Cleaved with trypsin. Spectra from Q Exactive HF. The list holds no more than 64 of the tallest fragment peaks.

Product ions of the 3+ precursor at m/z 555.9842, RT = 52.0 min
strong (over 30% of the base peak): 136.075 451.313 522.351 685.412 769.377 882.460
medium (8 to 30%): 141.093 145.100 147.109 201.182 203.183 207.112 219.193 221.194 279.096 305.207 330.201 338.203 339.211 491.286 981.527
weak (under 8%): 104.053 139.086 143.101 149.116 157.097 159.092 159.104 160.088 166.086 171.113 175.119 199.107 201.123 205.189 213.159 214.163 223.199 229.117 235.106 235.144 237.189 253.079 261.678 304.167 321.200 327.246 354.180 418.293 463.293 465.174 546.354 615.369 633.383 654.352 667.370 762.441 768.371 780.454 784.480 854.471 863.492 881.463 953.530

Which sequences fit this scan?
[iTRAQ8plex]-WYDLVYAK[iTRAQ8plex]
Assignment confidence: 99%

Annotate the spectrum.
immonium Y = 136.08; b3 = 769.38; y1 = 451.31; y2 = 522.35; b4 = 882.46; y3 = 685.41; b1 = 491.29; b5 = 981.53; YA-CO internal = 207.11; YD internal = 279.10; y6 3+ = 338.20; b2 = 654.35; YA internal = 235.11; a1 = 463.29; y4 = 784.48; y2 2+ = 261.68; LV internal = 213.16; a5 = 953.53; DL-CO internal = 201.12; immonium W = 159.09; DL internal = 229.12